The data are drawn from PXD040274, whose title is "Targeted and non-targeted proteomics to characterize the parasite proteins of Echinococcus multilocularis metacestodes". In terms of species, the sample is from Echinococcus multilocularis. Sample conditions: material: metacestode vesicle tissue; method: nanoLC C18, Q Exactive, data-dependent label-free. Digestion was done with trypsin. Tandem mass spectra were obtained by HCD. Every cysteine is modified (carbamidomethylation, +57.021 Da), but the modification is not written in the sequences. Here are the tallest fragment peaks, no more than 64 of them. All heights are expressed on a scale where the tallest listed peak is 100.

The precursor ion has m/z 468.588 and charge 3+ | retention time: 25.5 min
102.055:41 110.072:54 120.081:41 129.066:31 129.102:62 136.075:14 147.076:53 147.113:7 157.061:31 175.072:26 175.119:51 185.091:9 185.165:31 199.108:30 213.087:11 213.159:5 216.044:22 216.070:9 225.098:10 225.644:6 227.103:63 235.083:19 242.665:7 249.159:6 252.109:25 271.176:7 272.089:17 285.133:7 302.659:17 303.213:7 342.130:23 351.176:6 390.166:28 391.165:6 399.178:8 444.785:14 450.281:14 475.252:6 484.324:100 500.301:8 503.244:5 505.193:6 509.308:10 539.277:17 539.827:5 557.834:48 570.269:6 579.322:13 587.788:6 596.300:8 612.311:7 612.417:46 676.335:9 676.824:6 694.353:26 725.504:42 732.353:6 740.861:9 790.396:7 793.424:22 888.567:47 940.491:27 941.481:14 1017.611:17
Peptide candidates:
#1 SSDPEYLKPVIR [99%]
Modifications: none
Formula: C63H102N16O20
Theoretical neutral mass: 1402.7456 Da
Explained intensity: 59%
Bond coverage: 8 of 11
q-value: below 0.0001
From protein: Beta-galactosidase (EmuJ_000741700, A0A068Y5S4)
Explained peaks:
102.055 41 Imm-E
110.072 54 ?
120.081 41 ?
129.066 31 ?
129.102 62 ?
136.075 14 Imm-Y
147.076 53 a2
147.113 7 ?
157.061 31 b2-H2O
175.072 26 b2
175.119 51 y1
185.091 9 int(DP-CO)
185.165 31 int(VI-CO)
199.108 30 int(PE-CO)
213.087 11 int(DP)
213.159 5 int(VI)
216.044 22 ?
216.070 9 ?
225.098 10 ?
225.644 6 ?
227.103 63 int(PE)
235.083 19 ?
242.665 7 y4++
249.159 6 ?
252.109 25 ?
271.176 7 y2-NH3
272.089 17 b3-H2O
285.133 7 ?
302.659 17 ?
303.213 7 ?
342.130 23 int(DPE)
351.176 6 ?
390.166 28 int(PEY)
391.165 6 ?
399.178 8 ?
444.785 14 y7++
450.281 14 ?
475.252 6 ?
484.324 100 y4
500.301 8 y8-H2O++
503.244 5 ?
505.193 6 int(DPEY)
509.308 10 y8++
539.277 17 ?
539.827 5 ?
557.834 48 y9++
570.269 6 ?
579.322 13 ?
587.788 6 ?
596.300 8 ?
612.311 7 ?
612.417 46 y5
676.335 9 ?
676.824 6 ?
694.353 26 ?
725.504 42 y6
732.353 6 ?
740.861 9 ?
790.396 7 ?
793.424 22 ?
888.567 47 y7
940.491 27 ?
941.481 14 ?
1017.611 17 y8